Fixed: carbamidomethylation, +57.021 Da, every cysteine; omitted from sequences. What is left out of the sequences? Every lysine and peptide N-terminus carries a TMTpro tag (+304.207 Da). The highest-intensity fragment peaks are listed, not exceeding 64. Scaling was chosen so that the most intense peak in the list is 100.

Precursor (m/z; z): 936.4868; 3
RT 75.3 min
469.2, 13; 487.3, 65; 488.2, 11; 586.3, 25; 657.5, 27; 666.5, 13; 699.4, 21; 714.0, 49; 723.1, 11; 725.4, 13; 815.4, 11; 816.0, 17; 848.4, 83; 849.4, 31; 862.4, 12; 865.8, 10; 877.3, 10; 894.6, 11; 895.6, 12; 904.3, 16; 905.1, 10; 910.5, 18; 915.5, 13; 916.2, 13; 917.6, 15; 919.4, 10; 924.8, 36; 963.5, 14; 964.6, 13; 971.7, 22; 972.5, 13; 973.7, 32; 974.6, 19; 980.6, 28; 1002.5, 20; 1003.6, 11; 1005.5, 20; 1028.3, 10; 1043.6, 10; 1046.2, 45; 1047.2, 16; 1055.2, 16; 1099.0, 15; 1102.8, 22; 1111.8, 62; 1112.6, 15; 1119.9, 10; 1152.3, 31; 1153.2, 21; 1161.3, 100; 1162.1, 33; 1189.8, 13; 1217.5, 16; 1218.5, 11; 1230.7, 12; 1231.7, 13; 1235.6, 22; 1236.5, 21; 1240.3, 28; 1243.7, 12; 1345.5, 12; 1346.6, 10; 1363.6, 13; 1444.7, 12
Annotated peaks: y5 = 487.3 | y6 = 586.3 | y7 = 699.4 | y8 = 862.4 | y9 = 963.5 | y12 = 1235.6 | y13 = 1363.6 | y19(2+) = 980.6 | b5 = 848.4 | b7 = 1002.5 | b9 = 1230.7 | b11 = 1444.7 | b13(2+) = 815.4 | b14(2+) = 865.8 | b16(2+) = 973.7 | b17(2+) = 1055.2 | b18(2+) = 1111.8 | b19(2+) = 1161.3 | b20(2+) = 1189.8 | b21(2+) = 1240.3 | y5-H2O = 469.2 | b17-H2O(2+) = 1046.2 | b18-H2O(2+) = 1102.8 | b19-H2O(2+) = 1152.3 | y5 iso1 = 488.2 | b5 iso1 = 849.4 | b7 iso1 = 1003.6 | y12 iso1 = 1236.5
Best hit: VLGCNPGPMTLQGTNTYLVGTGPR
Match probability: 90%
Lower-ranked matches: none close
Chemical formula: C115[13C]7H200N32[15N]2O37S2
Intensity explained: 57%
Bonds covered: 14 of 23
Source protein: Endoribonuclease LACTB2 (LACTB2, Q53H82)
Position in protein: 18-41
Taxon: Homo sapiens
Observed mass: 2806.439 Da
Order taken from the database: V1-N5, P6-G7, P8-M9, T10-L11, G22-R24

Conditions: The sample derives from Homo sapiens. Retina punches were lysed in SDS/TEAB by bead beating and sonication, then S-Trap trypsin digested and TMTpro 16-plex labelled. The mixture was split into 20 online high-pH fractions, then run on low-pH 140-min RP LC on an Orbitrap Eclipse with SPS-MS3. Recorded for this sample: material: retina (macular punch inferior to fovea); mixed in multiplex: post-mortem interval 12 h and 18 h, 7 donors; fraction: high pH fraction 31% acetonitrile. Proteolytic enzyme: trypsin. Acquisition details: instrument Orbitrap Eclipse, fragmentation CID. The fragment scans are low resolution (about ±0.5 m/z).